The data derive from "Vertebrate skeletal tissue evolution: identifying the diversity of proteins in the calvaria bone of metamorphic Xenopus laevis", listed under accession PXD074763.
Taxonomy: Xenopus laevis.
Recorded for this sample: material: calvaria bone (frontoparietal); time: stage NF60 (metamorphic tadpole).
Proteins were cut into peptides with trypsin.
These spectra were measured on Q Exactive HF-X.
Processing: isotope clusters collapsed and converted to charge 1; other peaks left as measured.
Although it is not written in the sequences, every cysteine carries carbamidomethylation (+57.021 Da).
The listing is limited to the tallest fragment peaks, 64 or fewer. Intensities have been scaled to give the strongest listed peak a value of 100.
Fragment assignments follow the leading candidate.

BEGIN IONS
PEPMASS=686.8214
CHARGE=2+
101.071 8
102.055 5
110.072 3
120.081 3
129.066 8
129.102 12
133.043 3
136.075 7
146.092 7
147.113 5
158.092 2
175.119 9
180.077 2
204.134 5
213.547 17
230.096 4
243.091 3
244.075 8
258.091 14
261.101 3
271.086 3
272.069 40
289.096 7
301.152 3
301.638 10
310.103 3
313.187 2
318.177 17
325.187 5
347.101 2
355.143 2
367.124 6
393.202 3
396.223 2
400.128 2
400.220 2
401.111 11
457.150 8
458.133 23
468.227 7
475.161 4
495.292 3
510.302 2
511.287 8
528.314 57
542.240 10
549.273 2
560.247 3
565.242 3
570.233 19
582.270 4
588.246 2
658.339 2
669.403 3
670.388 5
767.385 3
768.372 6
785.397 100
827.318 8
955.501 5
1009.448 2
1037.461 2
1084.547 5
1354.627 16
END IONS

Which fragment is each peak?
147.113 y1 +K; 204.134 y2 +G; 318.177 y3 +N; 528.314 y5 +PI; 785.397 y7 +PC; 393.202 y7²⁺; 955.501 y9 +GI; 1084.547 y10 +E; 289.096 b2 +QC; 475.161 b4 +EG; 588.246 b5 +I; 129.102 y1-H2O; 301.152 y3-NH3; 511.287 y5-NH3; 768.372 y7-NH3; 271.086 b2-H2O; 272.069 b2-NH3; 400.128 b3-H2O; 401.111 b3-NH3; 457.150 b4-H2O; 458.133 b4-NH3; 570.233 b5-H2O; 827.318 b7-H2O; 1037.461 b9-H2O; 101.071 a1; 261.101 a2; 560.247 a5; 230.096 int(PC-CO); 258.091 int(PC); 325.187 int(PIN); 347.101 int(CEG); 355.143 int(PCP); 468.227 int(IPCP); 582.270 int(PCPIN); 102.055 Imm-E; 133.043 Imm-C(cam)

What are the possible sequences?
QCEGIPCPINGK, 99%

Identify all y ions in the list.
y1, y2, y3, y5, y7, y9 and y10.

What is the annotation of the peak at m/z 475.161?
That's b4 at m/z 475.161, in other words the first 4 residues (QCEG), charge 1+.

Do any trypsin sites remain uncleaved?
None.